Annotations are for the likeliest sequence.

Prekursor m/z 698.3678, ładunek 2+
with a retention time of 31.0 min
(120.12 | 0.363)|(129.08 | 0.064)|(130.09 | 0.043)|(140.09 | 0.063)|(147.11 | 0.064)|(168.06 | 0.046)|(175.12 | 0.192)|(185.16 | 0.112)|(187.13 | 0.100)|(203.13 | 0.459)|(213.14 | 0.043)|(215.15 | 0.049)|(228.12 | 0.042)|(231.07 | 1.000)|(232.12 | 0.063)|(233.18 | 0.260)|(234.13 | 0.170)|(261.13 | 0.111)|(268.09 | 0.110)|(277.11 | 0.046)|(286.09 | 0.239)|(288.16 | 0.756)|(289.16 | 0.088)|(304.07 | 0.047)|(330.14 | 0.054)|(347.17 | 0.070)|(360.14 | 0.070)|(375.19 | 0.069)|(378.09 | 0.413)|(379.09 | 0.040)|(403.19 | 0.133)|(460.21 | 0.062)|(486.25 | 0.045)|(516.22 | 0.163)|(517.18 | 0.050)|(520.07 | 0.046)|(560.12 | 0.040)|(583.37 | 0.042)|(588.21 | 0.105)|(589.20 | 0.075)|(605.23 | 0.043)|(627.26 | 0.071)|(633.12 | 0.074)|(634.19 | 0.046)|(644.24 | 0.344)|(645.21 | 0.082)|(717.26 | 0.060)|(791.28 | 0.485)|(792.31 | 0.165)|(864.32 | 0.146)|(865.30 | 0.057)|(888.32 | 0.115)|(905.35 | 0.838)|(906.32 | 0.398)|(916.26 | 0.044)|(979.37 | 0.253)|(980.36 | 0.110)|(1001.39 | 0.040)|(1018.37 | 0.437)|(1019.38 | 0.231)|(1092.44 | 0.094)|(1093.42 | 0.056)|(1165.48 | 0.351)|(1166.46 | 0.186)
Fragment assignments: 175.12 is y1 +R, 288.16 is y2 +I, 403.19 is y3 +D, 516.22 is y4 +L, 644.24 is y5 +Q, 791.28 is y6 +F, 905.35 is y7 +N, 1018.37 is y8 +L, 1165.48 is y9 +F, 583.37 is y9++, 231.07 is b2 +TE, 378.09 is b3 +F, 605.23 is b5 +LN, 627.26 is y5-NH3, 888.32 is y7-NH3, 1001.39 is y8-NH3, 213.14 is b2-H2O, 360.14 is b3-H2O, 588.21 is b5-NH3, 203.13 is a2, 120.12 is immonium F, 379.09 is b3 M+1, 517.18 is y4 M+1, 645.21 is y5 M+1, 792.31 is y6 M+1, 906.32 is y7 M+1, 1019.38 is y8 M+1, 1166.46 is y9 M+1
Sequences that fit:
- TEFLNFQLDIR, almost certain, 99%
PTMs: none | Formula: C64H98N16O19

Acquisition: Organisms in this study: Drosophila melanogaster and Homo sapiens. Recorded for this sample: strain: S2. Protease used: trypsin. The instrument used was Orbitrap Fusion. The fragment scans are low resolution (about ±0.5 m/z).